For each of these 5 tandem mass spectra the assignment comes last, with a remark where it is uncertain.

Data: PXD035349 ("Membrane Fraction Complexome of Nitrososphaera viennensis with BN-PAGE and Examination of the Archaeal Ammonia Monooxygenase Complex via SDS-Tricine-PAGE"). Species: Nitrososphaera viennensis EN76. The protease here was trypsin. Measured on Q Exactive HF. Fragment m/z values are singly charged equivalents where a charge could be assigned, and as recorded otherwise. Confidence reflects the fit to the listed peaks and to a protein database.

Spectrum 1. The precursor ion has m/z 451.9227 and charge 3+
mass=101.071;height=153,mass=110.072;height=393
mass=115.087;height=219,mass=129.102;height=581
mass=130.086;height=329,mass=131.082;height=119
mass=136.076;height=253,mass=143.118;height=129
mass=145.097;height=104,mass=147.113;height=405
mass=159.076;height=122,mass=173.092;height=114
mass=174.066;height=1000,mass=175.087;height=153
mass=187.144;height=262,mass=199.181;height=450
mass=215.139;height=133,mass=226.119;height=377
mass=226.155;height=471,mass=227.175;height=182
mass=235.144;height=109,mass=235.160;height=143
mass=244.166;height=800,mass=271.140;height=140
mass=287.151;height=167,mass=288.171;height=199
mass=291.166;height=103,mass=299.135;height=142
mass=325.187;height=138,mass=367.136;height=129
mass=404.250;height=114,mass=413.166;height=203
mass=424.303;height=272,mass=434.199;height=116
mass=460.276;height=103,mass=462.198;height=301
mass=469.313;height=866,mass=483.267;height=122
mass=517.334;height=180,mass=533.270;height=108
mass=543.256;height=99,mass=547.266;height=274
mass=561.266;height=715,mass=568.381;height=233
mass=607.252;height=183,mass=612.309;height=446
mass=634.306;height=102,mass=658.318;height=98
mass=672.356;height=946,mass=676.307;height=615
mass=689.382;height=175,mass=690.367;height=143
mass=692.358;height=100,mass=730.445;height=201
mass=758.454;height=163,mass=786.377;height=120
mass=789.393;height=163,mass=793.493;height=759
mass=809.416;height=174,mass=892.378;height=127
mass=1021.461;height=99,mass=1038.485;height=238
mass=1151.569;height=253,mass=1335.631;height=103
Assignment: SAS(-h2o)AYVPQVPKPK
Confidence in the match: 0.85
Backbone bonds with an ion: 9 of 12
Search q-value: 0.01
Taxon: Nitrososphaera viennensis
Residues the ladder does not order: S1-A2, S3-A4, P10-K11
Ions assigned: 147.113 y_1; 244.166 y_2; 469.313 y_4; 235.160 y_4²⁺; 568.381 y_5; 793.493 y_7; 159.076 b_2; 299.135 b_4; 462.198 b_5; 561.266 b_6; 658.318 b_7; 786.377 b_8; 129.102 y_1-H2O; 130.086 y_1-NH3; 226.155 y_2-H2O; 543.256 b_6-H2O; 131.082 a_2; 271.140 a_4; 533.270 a_6; 325.187 internal VPQ; 101.071 Q immonium; 136.076 Y immonium

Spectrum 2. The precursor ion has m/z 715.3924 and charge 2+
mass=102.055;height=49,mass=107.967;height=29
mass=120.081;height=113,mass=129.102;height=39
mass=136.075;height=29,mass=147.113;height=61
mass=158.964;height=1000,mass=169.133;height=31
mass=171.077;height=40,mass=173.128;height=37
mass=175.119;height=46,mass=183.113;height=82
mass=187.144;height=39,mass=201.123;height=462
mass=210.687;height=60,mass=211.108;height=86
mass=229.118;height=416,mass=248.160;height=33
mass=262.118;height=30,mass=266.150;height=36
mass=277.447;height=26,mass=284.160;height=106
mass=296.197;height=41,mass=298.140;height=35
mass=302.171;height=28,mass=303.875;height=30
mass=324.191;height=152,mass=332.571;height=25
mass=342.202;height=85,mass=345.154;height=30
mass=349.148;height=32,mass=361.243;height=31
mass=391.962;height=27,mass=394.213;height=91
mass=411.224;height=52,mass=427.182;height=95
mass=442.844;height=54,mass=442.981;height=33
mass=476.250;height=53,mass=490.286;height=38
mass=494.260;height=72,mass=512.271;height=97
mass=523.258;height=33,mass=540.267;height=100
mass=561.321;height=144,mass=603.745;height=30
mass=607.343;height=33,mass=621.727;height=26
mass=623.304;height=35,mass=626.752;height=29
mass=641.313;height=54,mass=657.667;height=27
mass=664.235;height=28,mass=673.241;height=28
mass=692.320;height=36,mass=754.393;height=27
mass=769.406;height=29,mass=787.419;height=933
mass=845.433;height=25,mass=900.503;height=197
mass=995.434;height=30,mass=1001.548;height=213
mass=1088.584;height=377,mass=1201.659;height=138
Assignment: EVLSTLPEAELTK
Confidence in the match: 0.99
Backbone bonds with an ion: 10 of 12
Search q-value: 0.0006
Taxon: Nitrososphaera viennensis
Specificity: one end was not made by the enzyme
Residues the ladder does not order: E1-V2, P7-E8
Ions assigned: 147.113 y_1; 248.160 y_2; 361.243 y_3; 490.286 y_4; 561.321 y_5; 787.419 y_7; 394.213 y_7²⁺; 900.503 y_8; 1001.548 y_9; 1088.584 y_10; 1201.659 y_11; 229.118 b_2; 342.202 b_3; 129.102 y_1-H2O; 769.406 y_7-H2O; 211.108 b_2-H2O; 324.191 b_3-H2O; 411.224 b_4-H2O; 512.271 b_5-H2O; 102.055 a_1; 201.123 a_2; 284.160 internal LST-H2O; 298.140 internal PEA; 302.171 internal LST; 427.182 internal PEAE; 540.267 internal PEAEL; 641.313 internal PEAELT

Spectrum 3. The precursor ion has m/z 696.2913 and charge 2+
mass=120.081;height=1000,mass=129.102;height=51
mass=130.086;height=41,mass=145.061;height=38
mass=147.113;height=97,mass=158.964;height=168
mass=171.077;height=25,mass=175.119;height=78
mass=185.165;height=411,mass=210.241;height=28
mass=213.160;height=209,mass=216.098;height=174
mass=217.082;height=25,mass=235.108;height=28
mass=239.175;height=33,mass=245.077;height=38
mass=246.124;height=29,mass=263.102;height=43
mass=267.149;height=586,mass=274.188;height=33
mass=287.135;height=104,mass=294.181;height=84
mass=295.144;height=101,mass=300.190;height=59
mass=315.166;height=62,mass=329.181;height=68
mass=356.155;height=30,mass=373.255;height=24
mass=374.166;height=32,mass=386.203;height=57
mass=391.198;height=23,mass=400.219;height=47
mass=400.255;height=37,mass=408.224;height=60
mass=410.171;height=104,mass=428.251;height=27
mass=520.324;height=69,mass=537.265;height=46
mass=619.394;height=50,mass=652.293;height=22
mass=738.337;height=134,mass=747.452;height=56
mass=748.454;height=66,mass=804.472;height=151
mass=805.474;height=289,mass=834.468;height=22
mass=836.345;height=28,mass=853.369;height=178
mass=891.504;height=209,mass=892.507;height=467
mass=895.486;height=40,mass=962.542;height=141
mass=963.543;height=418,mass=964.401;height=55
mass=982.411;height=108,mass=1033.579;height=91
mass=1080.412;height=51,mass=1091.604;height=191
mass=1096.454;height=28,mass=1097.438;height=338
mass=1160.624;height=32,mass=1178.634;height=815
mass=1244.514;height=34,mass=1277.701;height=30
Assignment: FFDEN(deam)SNENFK
Confidence in the match: 0.55
Also possible: FFDENSN(deam)ENFK (0.40)
Taxon: Nitrososphaera viennensis
Ions assigned for the first candidate: 147.113 y_1; 294.181 y_2; 408.224 y_3; 537.265 y_4; 738.337 y_6; 853.369 y_7; 982.411 y_8; 1097.438 y_9; 1244.514 y_10; 295.144 b_2; 410.171 b_3; 129.102 y_1-H2O; 130.086 y_1-NH3; 391.198 y_3-NH3; 836.345 y_7-NH3; 964.401 y_8-H2O; 1080.412 y_9-NH3; 267.149 a_2; 120.081 F immonium

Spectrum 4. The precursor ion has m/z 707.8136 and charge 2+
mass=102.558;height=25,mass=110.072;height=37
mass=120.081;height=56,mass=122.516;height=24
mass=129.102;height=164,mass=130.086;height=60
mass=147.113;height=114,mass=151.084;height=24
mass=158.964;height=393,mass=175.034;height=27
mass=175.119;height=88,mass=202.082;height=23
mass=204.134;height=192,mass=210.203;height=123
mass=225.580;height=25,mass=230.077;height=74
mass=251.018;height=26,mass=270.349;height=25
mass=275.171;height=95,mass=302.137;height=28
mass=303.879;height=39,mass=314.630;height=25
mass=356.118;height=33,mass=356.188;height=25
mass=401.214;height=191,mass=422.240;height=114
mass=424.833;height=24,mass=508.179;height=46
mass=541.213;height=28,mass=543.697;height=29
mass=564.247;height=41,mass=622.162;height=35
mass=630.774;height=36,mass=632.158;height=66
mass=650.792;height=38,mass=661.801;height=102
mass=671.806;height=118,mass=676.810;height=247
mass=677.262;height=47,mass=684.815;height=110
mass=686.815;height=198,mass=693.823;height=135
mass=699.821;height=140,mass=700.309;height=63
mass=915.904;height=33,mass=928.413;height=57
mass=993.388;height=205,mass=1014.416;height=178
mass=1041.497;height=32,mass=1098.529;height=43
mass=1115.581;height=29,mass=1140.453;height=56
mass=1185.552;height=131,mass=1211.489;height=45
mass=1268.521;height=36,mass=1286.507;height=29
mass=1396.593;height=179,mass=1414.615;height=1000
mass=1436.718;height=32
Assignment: NDSGINSPADFAGK with a sodium ion in place of a proton (+21.982 Da); the site is not settled
Confidence in the match: 0.90
Taxon: Nitrososphaera viennensis
Ions assigned: 147.113 y_1; 204.134 y_2; 275.171 y_3; 422.240 y_4; 928.413 y_9; 1041.497 y_10; 1098.529 y_11; 1185.552 y_12; 650.792 y_13²⁺; 230.077 b_2; 993.388 b_10; 1140.453 b_11; 1211.489 b_12; 1268.521 b_13; 129.102 y_1-H2O; 130.086 y_1-NH3; 356.118 b_4-H2O; 202.082 a_2; 1414.615 parent; 120.081 F immonium

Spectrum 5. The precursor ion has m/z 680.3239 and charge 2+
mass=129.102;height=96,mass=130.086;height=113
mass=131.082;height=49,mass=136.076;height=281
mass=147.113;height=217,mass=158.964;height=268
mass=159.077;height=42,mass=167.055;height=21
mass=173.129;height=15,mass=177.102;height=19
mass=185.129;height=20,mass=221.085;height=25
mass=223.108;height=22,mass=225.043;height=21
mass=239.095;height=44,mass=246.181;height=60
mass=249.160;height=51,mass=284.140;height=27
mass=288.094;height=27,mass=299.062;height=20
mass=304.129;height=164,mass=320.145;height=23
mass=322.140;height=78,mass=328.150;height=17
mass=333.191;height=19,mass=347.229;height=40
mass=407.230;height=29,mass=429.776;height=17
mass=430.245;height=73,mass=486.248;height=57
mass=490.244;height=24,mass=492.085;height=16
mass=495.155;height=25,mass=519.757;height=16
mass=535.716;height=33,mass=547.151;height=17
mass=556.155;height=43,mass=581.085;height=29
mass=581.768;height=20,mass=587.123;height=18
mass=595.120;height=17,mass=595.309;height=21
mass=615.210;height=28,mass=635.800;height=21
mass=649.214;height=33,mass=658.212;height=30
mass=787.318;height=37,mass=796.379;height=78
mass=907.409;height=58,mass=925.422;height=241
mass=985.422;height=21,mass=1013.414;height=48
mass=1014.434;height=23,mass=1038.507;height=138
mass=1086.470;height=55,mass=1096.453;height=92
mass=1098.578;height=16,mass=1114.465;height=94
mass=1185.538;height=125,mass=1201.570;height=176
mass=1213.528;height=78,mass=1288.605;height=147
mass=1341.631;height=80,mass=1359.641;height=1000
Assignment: ASYIESNPETVK with a sodium ion in place of a proton (+21.982 Da); the site is not settled
Confidence in the match: 0.90
Taxon: Nitrososphaera viennensis
Ions assigned: 147.113 y_1; 246.181 y_2; 347.229 y_3; 595.309 y_5; 796.379 y_7; 925.422 y_8; 1038.507 y_9; 519.757 y_9²⁺; 1201.570 y_10; 1288.605 y_11; 159.077 b_2; 322.140 b_3; 1013.414 b_9; 1114.465 b_10; 1213.528 b_11; 129.102 y_1-H2O; 130.086 y_1-NH3; 907.409 y_8-H2O; 635.800 y_11-H2O²⁺; 304.129 b_3-H2O; 1096.453 b_10-H2O; 131.082 a_2; 985.422 a_9; 1086.470 a_10; 1185.538 a_11; 1359.641 parent; 136.076 Y immonium